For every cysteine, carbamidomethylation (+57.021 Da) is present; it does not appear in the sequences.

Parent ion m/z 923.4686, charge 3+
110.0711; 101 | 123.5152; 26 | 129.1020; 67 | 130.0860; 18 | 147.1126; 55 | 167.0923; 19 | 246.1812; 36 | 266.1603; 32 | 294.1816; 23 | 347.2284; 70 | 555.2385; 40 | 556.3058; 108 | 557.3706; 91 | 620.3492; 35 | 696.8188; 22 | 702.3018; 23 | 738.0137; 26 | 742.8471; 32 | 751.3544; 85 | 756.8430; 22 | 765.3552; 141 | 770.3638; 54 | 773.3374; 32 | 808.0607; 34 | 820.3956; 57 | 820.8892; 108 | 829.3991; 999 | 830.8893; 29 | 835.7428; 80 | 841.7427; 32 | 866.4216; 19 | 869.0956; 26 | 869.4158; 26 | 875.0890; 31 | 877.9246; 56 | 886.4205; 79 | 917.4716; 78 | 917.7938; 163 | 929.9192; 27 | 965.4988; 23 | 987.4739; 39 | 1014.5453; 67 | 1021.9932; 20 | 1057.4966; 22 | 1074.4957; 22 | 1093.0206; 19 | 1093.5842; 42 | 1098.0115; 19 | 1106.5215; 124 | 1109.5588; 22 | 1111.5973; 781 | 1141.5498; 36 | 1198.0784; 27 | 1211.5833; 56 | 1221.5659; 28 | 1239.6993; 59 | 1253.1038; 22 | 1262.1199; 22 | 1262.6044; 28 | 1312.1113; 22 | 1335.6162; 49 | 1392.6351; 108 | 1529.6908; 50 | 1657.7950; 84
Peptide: RSEAEEAITSFNGHKPPGSSEPITVK, 99%
Elemental formula: C119H190N34O42
Mass error: +2.3 ppm
Cleavages seen: 15 of 25
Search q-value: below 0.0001
Neutral mass: 2767.384 Da
Peaks accounted for: 147.1126 -> y1, 246.1812 -> y2, 347.2284 -> y3, 557.3706 -> y5, 1014.5453 -> y10, 1111.5973 -> y11, 556.3058 -> y11^2, 1239.6993 -> y12, 620.3492 -> y12^2, 702.3018 -> b6, 773.3374 -> b7, 886.4205 -> b8, 987.4739 -> b9, 1074.4957 -> b10, 1221.5659 -> b11, 1335.6162 -> b12, 1392.6351 -> b13, 696.8188 -> b13^2, 1529.6908 -> b14, 765.3552 -> b14^2, 1657.7950 -> b15, 829.3991 -> b15^2, 877.9246 -> b16^2, 1106.5215 -> b21^2, 1211.5833 -> b23^2, 1262.1199 -> b24^2, 129.1020 -> y1-18, 130.0860 -> y1-17, 1093.5842 -> y11-18, 1057.4966 -> b10-17, 756.8430 -> b14-17^2, 820.3956 -> b15-18^2, 820.8892 -> b15-17^2, 1098.0115 -> b21-17^2, 1253.1038 -> b24-18^2, 917.4716 -> p-18^3, 917.7938 -> p-17^3, 266.1603 -> int(HK), 555.2385 -> int(PPGSSE), 110.0711 -> imm H

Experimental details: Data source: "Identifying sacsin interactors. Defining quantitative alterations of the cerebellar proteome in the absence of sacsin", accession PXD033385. Organisms in this study: Homo sapiens and Mus musculus. Conditions of this sample: strain: C57BL/6; material: cerebellum; genotype: wild type; extract: whole tissue lysate (8 M urea); method: Orbitrap Exploris 480. Digest: trypsin. Tandem mass spectra were obtained by HCD.